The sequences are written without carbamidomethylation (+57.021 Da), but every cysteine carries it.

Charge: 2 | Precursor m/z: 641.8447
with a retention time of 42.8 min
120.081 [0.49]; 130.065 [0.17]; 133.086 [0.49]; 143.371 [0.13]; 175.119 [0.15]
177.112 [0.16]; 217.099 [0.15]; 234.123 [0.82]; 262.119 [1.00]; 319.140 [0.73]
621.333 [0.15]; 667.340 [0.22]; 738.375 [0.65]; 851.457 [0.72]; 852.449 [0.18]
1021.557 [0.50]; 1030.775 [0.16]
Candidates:
* NFGLIASYLER	very high, 99%
Chemical formula: C59H91N15O17
Mass error: +2.4 ppm
Bonds covered: 6 of 10
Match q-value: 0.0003
From protein: Nuclear receptor corepressor 1 (NCOR1, O75376)
Organism: Homo sapiens
Order not shown by the fragments: N1-F2, S7-E10
Peak annotations:
262.119,b2+
234.123,a2+
319.140,b3+
851.457,y7+
738.375,y6+
1021.557,y9+
120.081,imm(F)
667.340,y5+
175.119,y1+

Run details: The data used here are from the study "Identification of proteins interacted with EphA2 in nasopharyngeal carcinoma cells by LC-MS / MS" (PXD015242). Derived from Homo sapiens. Sample details: strain: 5-8F nasopharyngeal carcinoma cell line; material: cell lysate; health: nasopharyngeal carcinoma; extract: anti-EphA2 co-immunoprecipitate, SDS-PAGE in-gel tryptic digest. enzyme=trypsin. Instrument: Q Exactive (fragmentation by HCD).